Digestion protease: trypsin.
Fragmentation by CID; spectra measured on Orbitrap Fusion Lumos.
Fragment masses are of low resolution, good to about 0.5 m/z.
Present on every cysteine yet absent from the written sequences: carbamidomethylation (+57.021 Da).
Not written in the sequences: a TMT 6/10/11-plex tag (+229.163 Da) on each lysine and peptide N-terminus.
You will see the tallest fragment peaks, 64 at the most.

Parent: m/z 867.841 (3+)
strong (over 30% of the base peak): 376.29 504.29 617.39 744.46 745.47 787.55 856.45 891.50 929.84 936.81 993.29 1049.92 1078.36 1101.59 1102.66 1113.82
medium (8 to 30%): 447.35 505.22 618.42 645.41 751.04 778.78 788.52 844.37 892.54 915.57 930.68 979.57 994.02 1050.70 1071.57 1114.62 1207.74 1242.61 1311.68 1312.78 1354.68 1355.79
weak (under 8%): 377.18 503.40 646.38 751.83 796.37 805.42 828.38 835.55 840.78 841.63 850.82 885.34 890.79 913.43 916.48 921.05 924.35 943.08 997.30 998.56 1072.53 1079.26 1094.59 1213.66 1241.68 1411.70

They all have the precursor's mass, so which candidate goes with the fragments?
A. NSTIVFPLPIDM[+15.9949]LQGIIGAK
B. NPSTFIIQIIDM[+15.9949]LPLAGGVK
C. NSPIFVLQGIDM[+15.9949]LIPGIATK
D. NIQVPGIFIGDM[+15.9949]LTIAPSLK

It is A, NSTIVFPLPIDM[+15.9949]LQGIIGAK.

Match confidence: confident
Explained peaks:
376.29 → y1
377.18 → y1 isotope
447.35 → y2
504.29 → y3 or a3
617.39 → y4
618.42 → y4 isotope
645.41 → b4
646.38 → b4 isotope
744.46 → b5
745.47 → b5 isotope
751.04 → y12++
787.55 → y6
788.52 → y6 isotope
844.37 → b13++
856.45 → y14++
891.50 → b6
892.54 → b6 isotope
915.57 → y7
916.48 → y7 isotope
929.84 → y15++
936.81 → b15++
979.57 → y16++
993.29 → b16++
1049.92 → b17++
1078.36 → b18++
1101.59 → b8
1102.66 → b8 isotope
1113.82 → b19++
1311.68 → b10